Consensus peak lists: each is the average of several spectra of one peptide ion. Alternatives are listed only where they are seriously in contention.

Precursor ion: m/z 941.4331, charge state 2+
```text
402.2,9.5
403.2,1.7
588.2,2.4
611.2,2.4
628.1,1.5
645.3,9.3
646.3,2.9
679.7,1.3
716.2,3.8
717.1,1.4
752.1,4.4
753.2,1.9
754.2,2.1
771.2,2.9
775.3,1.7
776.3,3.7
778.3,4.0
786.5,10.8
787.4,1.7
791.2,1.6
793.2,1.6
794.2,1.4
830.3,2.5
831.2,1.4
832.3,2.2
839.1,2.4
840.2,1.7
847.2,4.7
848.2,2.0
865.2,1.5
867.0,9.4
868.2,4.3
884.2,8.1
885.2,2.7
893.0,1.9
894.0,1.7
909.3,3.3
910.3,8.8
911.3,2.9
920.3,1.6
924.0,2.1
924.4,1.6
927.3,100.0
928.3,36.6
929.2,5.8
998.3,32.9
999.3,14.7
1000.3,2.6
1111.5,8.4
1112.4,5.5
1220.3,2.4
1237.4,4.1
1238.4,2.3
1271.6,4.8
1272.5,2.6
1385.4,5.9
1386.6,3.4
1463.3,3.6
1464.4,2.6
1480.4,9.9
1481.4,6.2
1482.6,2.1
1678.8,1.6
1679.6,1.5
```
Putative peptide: FYWNC(+57.02)LAPNAGGEPTGK - high, 99%
Modifications: carbamidomethylation on C5 | Explained intensity: 82% | Bonds covered: 11 of 16
Fragment ions:
y10	927.3
y10 iso1	928.3
y11	998.3
y11 iso1	999.3
y15(2+)	786.5
b13	1480.4
y4	402.2
b6-NH3	867.0
y7	645.3
y10-NH3	910.3
y12	1111.5
b6	884.2
b13 iso1	1481.4
y14	1385.4
y12 iso1	1112.4
y13	1271.6
b10	1237.4
y8	716.2
y14 iso1	1386.6
y10-H2O	909.3
y10-NH3 iso1	911.3
b5	771.2
y7 iso1	646.3
b6 iso1	885.2
y13 iso1	1272.5
y9	830.3
y6	588.2
b4	611.2
b10-NH3	1220.3
b10 iso1	1238.4
b5-NH3	754.2
y4 iso1	403.2
y8 iso1	717.1
y9 iso1	831.2

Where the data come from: The biological material was derived from Escherichia coli. The spectra were recorded with CID fragmentation. Fragment m/z values are accurate only to about 0.5.